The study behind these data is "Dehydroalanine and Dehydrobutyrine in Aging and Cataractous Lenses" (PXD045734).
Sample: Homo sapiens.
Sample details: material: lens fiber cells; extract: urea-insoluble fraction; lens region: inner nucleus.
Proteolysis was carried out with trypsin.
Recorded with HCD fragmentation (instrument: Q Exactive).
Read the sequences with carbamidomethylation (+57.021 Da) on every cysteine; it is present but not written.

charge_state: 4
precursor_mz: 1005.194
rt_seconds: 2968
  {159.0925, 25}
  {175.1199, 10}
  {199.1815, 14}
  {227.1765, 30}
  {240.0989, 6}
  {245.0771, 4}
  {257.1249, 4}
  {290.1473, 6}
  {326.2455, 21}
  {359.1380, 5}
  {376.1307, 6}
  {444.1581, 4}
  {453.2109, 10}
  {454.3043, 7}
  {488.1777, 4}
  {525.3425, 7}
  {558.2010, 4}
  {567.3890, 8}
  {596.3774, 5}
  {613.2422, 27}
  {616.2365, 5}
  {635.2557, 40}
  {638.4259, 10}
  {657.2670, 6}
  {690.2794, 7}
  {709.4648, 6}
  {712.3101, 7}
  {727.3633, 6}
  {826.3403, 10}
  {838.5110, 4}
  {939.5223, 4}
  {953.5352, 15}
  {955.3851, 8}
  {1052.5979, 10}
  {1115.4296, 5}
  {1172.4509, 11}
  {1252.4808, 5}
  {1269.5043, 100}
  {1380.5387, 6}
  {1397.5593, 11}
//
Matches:
- ILVLGAAAEDVWGDEQSDFTCNTQQPGCENVCYDR	secure
Modifications: only the fixed ones | Molecular formula: C168H253N47O62S3 | Calculated mass: 4016.7251 Da | Bonds covered: 17 of 34 | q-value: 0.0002 | Organism: Homo sapiens | Observed mass: 4016.747 Da
Fragment ions:
mz,ion
1269.5043,y10
635.2557,y10(2+)
227.1765,b2
613.2422,y4
159.0925,imm. W
326.2455,b3
953.5352,b10
199.1815,a2
1397.5593,y11
1172.4509,y9
1052.5979,b11
638.4259,b7
175.1199,y1
453.2109,y3
567.3890,b6
712.3101,y5
690.2794,y11-18(2+)
290.1473,y2
709.4648,b8
1380.5387,y11-17
376.1307,internal-TCN
657.2670,internal-PGCENV
1115.4296,y8
359.1380,internal-WGD
1252.4808,y10-17
245.0771,internal-ED
838.5110,b9
488.1777,internal-WGDE
444.1581,internal-PGCE
558.2010,internal-PGCEN
257.1249,internal-QQ